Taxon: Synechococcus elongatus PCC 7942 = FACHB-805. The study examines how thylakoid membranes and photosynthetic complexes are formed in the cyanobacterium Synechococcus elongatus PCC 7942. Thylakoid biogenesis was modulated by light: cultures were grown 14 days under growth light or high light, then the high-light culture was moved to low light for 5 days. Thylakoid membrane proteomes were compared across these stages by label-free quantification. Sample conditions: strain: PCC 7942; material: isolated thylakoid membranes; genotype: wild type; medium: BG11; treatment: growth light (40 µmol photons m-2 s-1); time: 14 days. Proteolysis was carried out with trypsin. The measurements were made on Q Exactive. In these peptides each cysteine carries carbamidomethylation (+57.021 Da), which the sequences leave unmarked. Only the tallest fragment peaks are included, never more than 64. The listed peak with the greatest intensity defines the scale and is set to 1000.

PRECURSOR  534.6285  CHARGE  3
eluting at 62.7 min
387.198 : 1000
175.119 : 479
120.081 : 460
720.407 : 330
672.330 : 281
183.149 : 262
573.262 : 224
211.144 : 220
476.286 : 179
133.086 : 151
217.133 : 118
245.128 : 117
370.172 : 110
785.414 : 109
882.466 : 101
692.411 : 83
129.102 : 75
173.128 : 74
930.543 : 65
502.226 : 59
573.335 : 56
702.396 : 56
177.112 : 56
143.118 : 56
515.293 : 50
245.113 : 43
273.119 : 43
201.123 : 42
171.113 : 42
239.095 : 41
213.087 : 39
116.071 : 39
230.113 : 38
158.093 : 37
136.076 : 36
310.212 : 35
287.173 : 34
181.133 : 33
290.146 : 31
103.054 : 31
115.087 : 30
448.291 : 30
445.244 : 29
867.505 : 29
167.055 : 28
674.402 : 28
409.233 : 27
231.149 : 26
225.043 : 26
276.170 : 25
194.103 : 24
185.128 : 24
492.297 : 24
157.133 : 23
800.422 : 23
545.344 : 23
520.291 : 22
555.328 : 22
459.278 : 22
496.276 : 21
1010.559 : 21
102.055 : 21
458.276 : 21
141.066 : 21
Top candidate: KFSLPFPLVADPDR (very strong)
Mods: none
Monoisotopic mass: 1600.8613 Da
Mass error: +1.5 ppm
Backbone bonds with an ion: 11 of 13
From protein: thioredoxin-dependent peroxiredoxin (Synpcc7942_2180, Q31L59)
Location: 83-96
Organism: Synechococcus elongatus
Specificity: one end was not made by the enzyme
Stretches of unproven order: K1-F2, S3-L4
Assigned peaks: [(387.198, "y3+"), (175.119, "y1+"), (120.081, "imm F"), (720.407, "b6+"), (672.330, "y6+"), (183.149, "int LP-CO"), (573.262, "y5+"), (211.144, "int LP"), (476.286, "b4+"), (217.133, "int PF-CO"), (245.128, "int PF"), (370.172, "y3-NH3+"), (785.414, "y7+"), (882.466, "y8+"), (692.411, "a6+"), (173.128, "int SL-CO"), (930.543, "b8+"), (502.226, "y4+"), (573.335, "b5+"), (702.396, "b6-H2O+"), (143.118, "int VA-CO"), (273.119, "y2-NH3+"), (201.123, "int SL"), (171.113, "int VA"), (213.087, "int DP"), (158.093, "y1-NH3+"), (310.212, "int PLV"), (287.173, "b5++"), (290.146, "y2+"), (448.291, "a4+"), (445.244, "int FSLP"), (409.233, "b7++"), (276.170, "b2+"), (194.103, "y3++"), (545.344, "a5+"), (555.328, "b5-H2O+"), (496.276, "int PLVAD"), (458.276, "b4-H2O+")]